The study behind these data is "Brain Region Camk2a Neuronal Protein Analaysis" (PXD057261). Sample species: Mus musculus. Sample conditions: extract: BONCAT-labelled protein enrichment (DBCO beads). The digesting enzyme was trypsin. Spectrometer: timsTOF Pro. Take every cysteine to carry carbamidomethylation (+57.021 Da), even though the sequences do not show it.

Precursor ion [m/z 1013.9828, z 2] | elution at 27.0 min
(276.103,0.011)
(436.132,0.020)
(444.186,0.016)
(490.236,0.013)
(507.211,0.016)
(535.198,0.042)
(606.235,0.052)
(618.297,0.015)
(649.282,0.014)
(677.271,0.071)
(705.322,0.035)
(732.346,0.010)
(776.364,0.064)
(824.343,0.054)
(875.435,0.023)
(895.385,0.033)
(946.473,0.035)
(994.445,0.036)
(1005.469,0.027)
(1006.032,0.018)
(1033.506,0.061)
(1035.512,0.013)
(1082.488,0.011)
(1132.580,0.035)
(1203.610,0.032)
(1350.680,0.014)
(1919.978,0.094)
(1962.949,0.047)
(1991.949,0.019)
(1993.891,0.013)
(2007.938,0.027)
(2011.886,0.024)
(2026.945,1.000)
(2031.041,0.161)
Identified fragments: 2026.945 -> prec, 677.271 -> b6, 776.364 -> y6, 1033.506 -> y9, 824.343 -> b7, 606.235 -> b5, 535.198 -> b4, 994.445 -> b9, 1132.580 -> y10, 946.473 -> y8, 705.322 -> y5, 895.385 -> b8, 1203.610 -> y11, 1005.469 -> prec-17^2, 875.435 -> y7, 436.132 -> b3, 444.186 -> internal QWE, 618.297 -> y4, 1350.680 -> y12, 649.282 -> a6, 490.236 -> y3, 276.103 -> b2
Hits:
#1 M(ox)QCVAAFAVSAVASQWER	very strong, 99%
Chemical formula: C87H135N25O27S2; Calculated mass: 2025.9401 Da; Matched intensity: 79%; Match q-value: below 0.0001; From protein: Oxysterol-binding protein-related protein 1 (Osbpl1a, Q91XL9); Protein positions: 603-620; Taxon: Mus musculus; Measured neutral mass: 2025.951 Da